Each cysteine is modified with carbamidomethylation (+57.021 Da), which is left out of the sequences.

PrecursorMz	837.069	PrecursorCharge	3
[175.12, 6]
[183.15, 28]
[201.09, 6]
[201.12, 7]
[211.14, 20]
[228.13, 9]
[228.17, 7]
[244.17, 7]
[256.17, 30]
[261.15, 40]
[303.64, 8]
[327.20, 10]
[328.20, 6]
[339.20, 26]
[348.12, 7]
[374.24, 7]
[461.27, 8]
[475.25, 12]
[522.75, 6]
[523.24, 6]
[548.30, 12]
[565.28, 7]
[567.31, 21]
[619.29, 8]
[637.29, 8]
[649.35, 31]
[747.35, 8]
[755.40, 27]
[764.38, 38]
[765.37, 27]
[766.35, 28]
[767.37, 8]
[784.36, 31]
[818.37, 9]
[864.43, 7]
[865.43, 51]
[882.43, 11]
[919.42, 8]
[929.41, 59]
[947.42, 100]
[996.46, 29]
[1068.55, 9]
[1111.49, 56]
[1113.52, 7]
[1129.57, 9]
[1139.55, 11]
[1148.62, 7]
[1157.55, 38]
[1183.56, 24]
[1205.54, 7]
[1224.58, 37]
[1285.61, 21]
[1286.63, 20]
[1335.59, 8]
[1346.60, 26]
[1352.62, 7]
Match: EALGEHFYPLQLDMTDTSSINK
Certainty: 0.99
Other candidates: none close
Modified residues: none
Elemental formula: C110H169N27O38S
Calculated monoisotopic mass: 2508.1843 Da
Intensity explained: 73%
Bonds covered: 16 of 21
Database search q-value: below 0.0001
Protein: Oxidoreductase, short-chain dehydrogenase/reductase (SMU_1040c, Q8DUA3)
Protein's organism: Streptococcus mutans
Measured neutral mass: 2508.185 Da
Residues the ladder does not order: E1-A2, L3-H6, N21-K22
Fragment matches:
mz,ion
947.42,b8
929.41,b8-H2O
1111.49,y10
865.43,y8
261.15,y2
764.38,y7
1157.55,b10
1224.58,y11
784.36,b7
649.35,y6
996.46,y9
183.15,int PL-CO
766.35,b7-H2O
339.20,int PLQ
567.31,int PLQLD
1285.61,b11
211.14,int PL
548.30,y5
1139.55,b10-H2O
1129.57,a10
228.13,int IN
637.29,b6
619.29,b6-H2O
747.35,y7-NH3
1335.59,y12-NH3
461.27,y4
201.12,int SI
1352.62,y12
374.24,y3
348.12,int DMT
523.24,b9++ iso1
201.09,b2
522.75,b9++

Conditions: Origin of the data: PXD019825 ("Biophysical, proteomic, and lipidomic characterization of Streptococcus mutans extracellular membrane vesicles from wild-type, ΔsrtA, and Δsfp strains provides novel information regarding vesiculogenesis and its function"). Origin (species): Streptococcus mutans serotype C. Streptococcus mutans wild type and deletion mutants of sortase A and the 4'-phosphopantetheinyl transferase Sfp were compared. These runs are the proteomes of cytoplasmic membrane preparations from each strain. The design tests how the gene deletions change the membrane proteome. The sample: material: cytoplasmic membrane; medium: Terleckyj defined medium; genotype: srtA deletion. Digested with trypsin. MS used: Q Exactive HF.